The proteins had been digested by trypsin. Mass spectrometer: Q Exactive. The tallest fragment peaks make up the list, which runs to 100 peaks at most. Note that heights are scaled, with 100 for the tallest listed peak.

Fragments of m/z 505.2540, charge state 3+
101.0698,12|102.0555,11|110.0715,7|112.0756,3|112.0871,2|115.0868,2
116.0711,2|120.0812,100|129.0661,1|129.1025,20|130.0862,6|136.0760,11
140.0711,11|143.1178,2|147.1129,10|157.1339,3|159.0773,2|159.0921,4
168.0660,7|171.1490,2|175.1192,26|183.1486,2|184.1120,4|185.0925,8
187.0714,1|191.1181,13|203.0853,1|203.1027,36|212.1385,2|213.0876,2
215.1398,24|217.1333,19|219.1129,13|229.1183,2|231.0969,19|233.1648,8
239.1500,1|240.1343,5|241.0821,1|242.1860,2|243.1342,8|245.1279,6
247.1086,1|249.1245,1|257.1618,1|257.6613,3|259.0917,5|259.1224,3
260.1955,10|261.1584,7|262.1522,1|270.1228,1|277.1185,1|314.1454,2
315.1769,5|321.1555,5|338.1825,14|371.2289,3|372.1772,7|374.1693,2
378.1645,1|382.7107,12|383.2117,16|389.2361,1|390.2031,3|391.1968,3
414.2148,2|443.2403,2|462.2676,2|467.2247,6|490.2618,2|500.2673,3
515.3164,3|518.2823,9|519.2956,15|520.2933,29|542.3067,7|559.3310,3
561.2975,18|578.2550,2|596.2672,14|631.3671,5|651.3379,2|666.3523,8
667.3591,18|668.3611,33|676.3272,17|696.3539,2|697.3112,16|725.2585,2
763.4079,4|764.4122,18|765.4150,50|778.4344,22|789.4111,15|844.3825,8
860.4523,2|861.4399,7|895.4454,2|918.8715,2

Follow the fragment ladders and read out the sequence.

Precursor neutral mass is 1512.740 Da (m/z 505.2540, charge state 3+).

Reading from the C-terminal end, the y series starts at water plus a proton (19.018):
y1 175.1192: +156.1014 = R
y2 338.1825: +163.0633 = Y
y3 467.2247: +129.0422 = E
y4 596.2672: +129.0425 = E
y5 697.3112: +101.0440 = T
y6 844.3825: +147.0713 = F
MH+ minus the last y ion: 669.36 = an unresolved gap

Take a proton (1.007) as the start and read the b series from the N-terminus:
b2 257.1618: +256.1545 = a mass that would fit K + Q
b3 443.2403: +186.0785 = W
b4 542.3067: +99.0664 = V

Across the two ladders, b 542.3067 to the complement of y 844.3825: 128.07 = Q

Combined: [gap 256.1545]WVQFTEEYR. These steps give only the mass of each gap.

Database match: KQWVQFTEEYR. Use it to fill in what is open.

Gap 256.1545 -> KQ (256.154)
Whole peptide: calculated 1512.736 Da, measured 1512.740.

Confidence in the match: firm, 99%
Fragment annotation: 175.1192 y1, 338.1825 y2, 467.2247 y3, 596.2672 y4, 697.3112 y5, 844.3825 y6, 257.1618 b2, 443.2403 b3, 542.3067 b4, 321.1555 y2-NH3, 578.2550 y4-H2O, 239.1500 b2-H2O, 240.1343 b2-NH3, 378.1645 int(FTE), 414.2148 int(QWV), 101.0698 imm. Q, 102.0555 imm. E, 112.0871 imm. R-NH3, 120.0812 imm. F, 136.0760 imm. Y, 159.0921 imm. W
Likely interfering peptide: FALDAVTDR [z=2] - 219.1129 b2, 490.2618 y4, 561.2975 y5, 676.3272 y6, 789.4111 y7, 860.4523 y8